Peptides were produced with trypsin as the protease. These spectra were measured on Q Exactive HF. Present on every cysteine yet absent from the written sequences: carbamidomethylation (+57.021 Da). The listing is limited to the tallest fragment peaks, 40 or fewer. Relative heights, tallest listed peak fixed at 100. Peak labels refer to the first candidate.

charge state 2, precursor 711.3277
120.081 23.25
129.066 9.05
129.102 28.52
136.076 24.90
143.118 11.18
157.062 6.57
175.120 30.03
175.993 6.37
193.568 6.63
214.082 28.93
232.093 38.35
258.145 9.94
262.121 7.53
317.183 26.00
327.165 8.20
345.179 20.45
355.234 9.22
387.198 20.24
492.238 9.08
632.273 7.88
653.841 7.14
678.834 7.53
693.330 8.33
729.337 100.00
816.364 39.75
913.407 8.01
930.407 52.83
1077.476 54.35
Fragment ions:
  175.120 y1 +R
  387.198 y3 +PD
  632.273 y6 +GGM
  729.337 y7 +P
  816.364 y8 +S
  930.407 y9 +N
  1077.476 y10 +F
  232.093 b3 +SSG
  345.179 b4 +L
  492.238 b5 +F
  693.330 b7 +NS
  157.062 b2-H2O
  214.082 b3-H2O
  327.165 b4-H2O
  317.183 a4
  258.145 SGL internal
  120.081 immonium F
Likeliest peptide: SSGLFNSPGGMPDR (0.99)
Modifications: none
Error: +0.2 ppm
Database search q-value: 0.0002
Order taken from the database: S1-G3, G9-M11, P12-D13